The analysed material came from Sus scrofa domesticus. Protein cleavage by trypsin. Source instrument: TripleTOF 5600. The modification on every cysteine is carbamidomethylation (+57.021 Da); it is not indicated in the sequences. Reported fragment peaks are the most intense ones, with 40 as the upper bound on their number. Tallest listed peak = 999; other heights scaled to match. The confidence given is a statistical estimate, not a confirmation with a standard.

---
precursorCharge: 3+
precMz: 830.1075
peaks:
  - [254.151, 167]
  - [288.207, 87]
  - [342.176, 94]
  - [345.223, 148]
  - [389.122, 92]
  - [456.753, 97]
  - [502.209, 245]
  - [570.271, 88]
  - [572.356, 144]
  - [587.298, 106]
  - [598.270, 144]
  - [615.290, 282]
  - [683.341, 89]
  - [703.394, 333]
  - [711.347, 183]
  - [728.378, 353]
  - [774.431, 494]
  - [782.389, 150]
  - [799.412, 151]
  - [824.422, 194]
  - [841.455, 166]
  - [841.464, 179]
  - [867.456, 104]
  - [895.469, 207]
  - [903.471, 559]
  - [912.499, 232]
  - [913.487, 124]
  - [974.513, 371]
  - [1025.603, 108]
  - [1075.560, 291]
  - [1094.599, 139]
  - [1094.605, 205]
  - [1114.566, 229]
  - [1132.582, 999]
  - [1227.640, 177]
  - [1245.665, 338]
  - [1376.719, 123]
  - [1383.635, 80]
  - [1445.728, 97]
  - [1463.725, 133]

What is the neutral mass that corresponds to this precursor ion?
Multiplying (m/z − 1.00728) by 3 gives a neutral mass of 2487.301 Da.

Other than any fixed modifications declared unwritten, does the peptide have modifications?
Nope.

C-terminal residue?
Arginine [R].

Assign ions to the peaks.
288.207: y2, 342.176: internal NNL, 345.223: y3, 389.122: internal CNN, 502.209: b4, 572.356: y5, 587.298: a5, 598.270: b5-NH3, 615.290: b5, 703.394: y6, 711.347: b6-NH3, 728.378: b6, 774.431: y7, 841.464: b7, 895.469: b8-NH3, 903.471: y8, 912.499: b8, 974.513: y9, 1075.560: y10, 1094.605: b10-H2O, 1114.566: y11-H2O, 1132.582: y11, 1245.665: y12, 1376.719: y13, 1445.728: y14-H2O, 1463.725: y14

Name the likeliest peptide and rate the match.
ICNNLLLAISMIGTAEAMNLGIR [99%]

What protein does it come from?
3-hydroxyisobutyrate dehydrogenase, mitochondrial (HIBADH, A0A0B8S072), residues 210 to 232.

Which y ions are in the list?
y2, y3, y5, y6, y7, y8, y9, y10, y11, y12, y13 and y14.

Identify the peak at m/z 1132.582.
The peak at m/z 1132.582 belongs to y11, i.e. the last 11 residues (GTAEAMNLGIR), charge 1+.

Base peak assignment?
That's y11 at m/z 1132.582, in other words the last 11 residues (GTAEAMNLGIR), charge 1+.